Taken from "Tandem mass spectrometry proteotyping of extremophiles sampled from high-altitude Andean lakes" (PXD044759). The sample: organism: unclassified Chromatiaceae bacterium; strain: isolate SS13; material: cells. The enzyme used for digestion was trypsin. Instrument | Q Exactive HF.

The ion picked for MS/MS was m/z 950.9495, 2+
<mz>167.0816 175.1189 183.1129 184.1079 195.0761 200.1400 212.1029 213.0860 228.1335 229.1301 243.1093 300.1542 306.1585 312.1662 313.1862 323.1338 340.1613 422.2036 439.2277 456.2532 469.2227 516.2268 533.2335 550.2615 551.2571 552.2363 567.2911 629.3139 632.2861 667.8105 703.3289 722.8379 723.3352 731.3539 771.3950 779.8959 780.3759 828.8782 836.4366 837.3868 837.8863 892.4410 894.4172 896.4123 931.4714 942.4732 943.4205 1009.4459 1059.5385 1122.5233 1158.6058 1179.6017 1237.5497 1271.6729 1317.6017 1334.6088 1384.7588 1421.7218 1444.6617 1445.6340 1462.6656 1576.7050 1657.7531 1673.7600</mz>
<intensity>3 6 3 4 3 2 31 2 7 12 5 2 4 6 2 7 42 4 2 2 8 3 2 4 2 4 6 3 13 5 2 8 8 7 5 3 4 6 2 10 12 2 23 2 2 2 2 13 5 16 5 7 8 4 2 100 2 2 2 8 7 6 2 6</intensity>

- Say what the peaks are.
  y1 +R 175.1189 | y2 +M 306.1585 | y3 +Y 469.2227 | y4 +Y 632.2861 | y5 +V 731.3539 | y6 +Y 894.4172 | y7 +D 1009.4459 | y8 +L 1122.5233 | y9 +D 1237.5497 | y10 +P 1334.6088 | y10²⁺ 667.8105 | y11 +Q 1462.6656 | y12 +N 1576.7050 | y13 +P 1673.7600 | y13²⁺ 837.3868 | b2 +LN 228.1335 | b4 +PN 439.2277 | b5 +Q 567.2911 | b8 +PDL 892.4410 | y11-H2O 1444.6617 | y11-NH3 1445.6340 | y11-H2O²⁺ 722.8379 | y13-NH3²⁺ 828.8782 | b4-NH3 422.2036 | b5-NH3 550.2615 | a2 200.1400 | int. NP-CO 184.1079 | int. NP 212.1029 | int. PD 213.0860 | int. NQ 243.1093 | int. PNQ 340.1613 | int. PDLDYV 703.3289 | y11-H2O²⁺ 13C 723.3352 | y13²⁺ 13C 837.8863

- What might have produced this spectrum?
  LNPNQPDLDYVYYMR
Estimated confidence: high, 99%

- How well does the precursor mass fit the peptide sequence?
  Error in ppm: +1.0 (calculated m/z 950.9485).

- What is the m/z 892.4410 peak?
  The signal at m/z 892.4410 is annotated b8: the first 8 residues (LNPNQPDL), charge 1+.

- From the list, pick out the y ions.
  y1, y2, y3, y4, y5, y6, y7, y8, y9, y10, y11, y12 and y13.